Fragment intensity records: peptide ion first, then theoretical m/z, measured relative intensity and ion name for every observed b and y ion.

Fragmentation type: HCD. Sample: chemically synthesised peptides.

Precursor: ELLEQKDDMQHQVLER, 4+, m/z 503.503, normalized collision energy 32
175.119 <0.510> y1
243.134 <0.531> b2
304.162 <0.163> y2
391.219 <0.633> y6++
417.246 <0.571> y3
455.249 <0.061> y7++
466.898 <0.204> y11+++
509.584 <0.082> y12+++
516.314 <0.877> y4
520.769 <0.306> y8++
552.598 <0.286> y13+++
578.282 <0.510> y9++
590.293 <0.714> y14+++
627.988 <0.041> y15+++
635.796 <0.714> y10++
644.373 <1.000> y5
699.843 <0.633> y11++
763.873 <0.102> y12++
781.432 <0.531> y6
828.394 <0.102> y13++
909.490 <0.122> y7
1155.557 <0.041> y9

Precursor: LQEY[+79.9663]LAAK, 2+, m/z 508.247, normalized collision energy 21
147.113 <0.030> y1
218.150 <0.040> y2
242.150 <0.500> b2
289.187 <0.020> y3
371.193 <0.050> b3
402.271 <0.020> y4
451.705 <0.320> y7++
614.222 <0.010> b4
645.301 <0.110> y5
727.306 <0.010> b5
774.343 <1.000> y6
798.343 <0.030> b6
869.380 <0.030> b7
902.402 <0.040> y7

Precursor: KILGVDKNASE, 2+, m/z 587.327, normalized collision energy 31
148.060 <1.000> y1
235.092 <0.590> y2
242.186 <0.150> b2
306.130 <0.110> y3
355.270 <0.140> b3
412.292 <0.120> b4
434.766 <0.170> b8++
470.285 <0.100> b9++
511.360 <0.170> b5
513.801 <0.130> b10++
548.267 <0.090> y5
626.387 <0.190> b6
663.294 <0.140> y6
754.482 <0.110> b7
762.363 <0.070> y7
819.384 <0.340> y8
868.525 <0.300> b8
932.468 <0.650> y9
939.562 <0.650> b9
1026.594 <0.230> b10
1045.552 <0.160> y10

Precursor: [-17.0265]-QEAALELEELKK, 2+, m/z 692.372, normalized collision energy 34
147.113 <0.110> y1
241.082 <0.110> b2
275.208 <0.230> y2
312.119 <1.000> b3
383.156 <0.830> b4
388.292 <0.140> y3
444.755 <0.010> y7++
496.240 <0.200> b5
501.298 <0.080> y8++
517.334 <0.110> y4
536.816 <0.050> y9++
572.335 <0.030> y10++
625.283 <0.100> b6
646.377 <0.160> y5
738.367 <0.030> b7
759.461 <0.310> y6
888.504 <0.400> y7
1001.588 <0.210> y8
1072.625 <0.040> y9
1143.662 <0.010> y10

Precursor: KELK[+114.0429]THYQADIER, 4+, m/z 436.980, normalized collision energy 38
175.119 <0.670> y1
209.126 <0.060> y3++
258.145 <0.070> b2
304.162 <1.000> y2
371.229 <0.040> b3
417.246 <0.840> y3
426.240 <0.070> b6++
507.772 <0.100> b7++
532.273 <0.490> y4
571.801 <0.050> b8++
603.310 <0.150> y5
731.368 <0.120> y6
851.473 <0.070> b6
894.432 <0.150> y7
1031.490 <0.060> y8
1132.538 <0.040> y9

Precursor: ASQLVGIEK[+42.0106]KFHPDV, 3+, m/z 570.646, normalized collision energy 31
159.076 <0.140> b2
287.135 <0.170> b3
330.166 <0.670> y3
400.219 <0.100> b4
456.751 <0.120> y7++
467.225 <0.050> y4
521.272 <0.120> y8++
577.814 <0.120> y9++
606.325 <1.000> y10++
614.293 <0.050> y5
655.859 <0.980> y11++
712.401 <0.800> y12++
742.388 <0.110> y6
776.430 <0.160> y13++
819.946 <0.060> y14++
912.494 <0.170> y7
1041.536 <0.310> y8
1211.642 <0.270> y10
1310.710 <0.040> y11

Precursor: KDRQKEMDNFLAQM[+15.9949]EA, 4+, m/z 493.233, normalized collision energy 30
219.098 <0.030> y2
244.129 <0.020> b2
366.133 <0.200> y3
382.517 <0.020> b9+++
431.540 <0.040> b10+++
458.737 <0.030> b7++
469.235 <0.050> b11+++
494.192 <0.030> y4
516.251 <0.070> b8++
535.600 <0.030> b13+++
565.229 <0.100> y5
573.272 <0.490> b9++
584.612 <0.040> b14+++
646.806 <1.000> b10++
678.313 <0.030> y6
703.348 <0.190> b11++
738.867 <0.180> b12++
785.426 <0.010> b6
802.896 <0.110> b13++
876.414 <0.010> b14++
1031.494 <0.020> b8

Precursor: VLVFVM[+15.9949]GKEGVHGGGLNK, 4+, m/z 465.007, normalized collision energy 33
131.081 <0.020> y2++
147.113 <0.388> y1
213.160 <1.000> b2
261.156 <0.316> y2
312.228 <0.020> b3
341.685 <0.337> y7++
374.240 <0.031> y3
419.730 <0.092> y9++
431.261 <0.061> y4
433.887 <0.224> y13+++
466.910 <0.377> y14+++
484.251 <0.092> y10++
488.283 <0.133> y5
495.262 <0.102> b15+++
515.933 <0.398> y15+++
545.304 <0.694> y6
548.299 <0.122> y11++
548.956 <0.102> y16+++
576.810 <0.571> y12++
650.327 <0.867> y13++
682.363 <0.408> y7
699.862 <0.408> y14++
742.390 <0.102> b15++
773.396 <0.163> y15++
781.432 <0.061> y8
838.453 <0.275> y9
967.496 <0.255> y10
1095.591 <0.031> y11
1152.612 <0.173> y12

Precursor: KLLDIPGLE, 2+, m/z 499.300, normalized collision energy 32
148.060 <0.910> y1
242.186 <0.030> b2
261.145 <0.190> y2
318.166 <0.040> y3
340.721 <0.020> b6++
355.270 <0.100> b3
415.219 <0.600> y4
470.297 <0.160> b4
528.303 <0.030> y5
583.381 <0.520> b5
680.434 <0.020> b6
737.456 <1.000> b7
850.540 <0.310> b8

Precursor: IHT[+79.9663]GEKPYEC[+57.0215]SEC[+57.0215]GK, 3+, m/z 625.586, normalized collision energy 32
147.113 <0.208> y1
204.134 <0.139> y2
251.150 <1.000> b2
364.165 <0.194> y3
432.164 <0.097> b3
493.208 <0.097> y4
565.218 <0.417> y9++
580.240 <0.167> y5
618.228 <0.181> b5
629.266 <0.208> y10++
722.298 <0.292> y12++
740.270 <0.403> y6
812.805 <0.083> y13++
869.313 <0.389> y7
881.334 <0.069> y14++
1032.376 <0.236> y8
1129.429 <0.583> y9
1257.524 <0.097> y10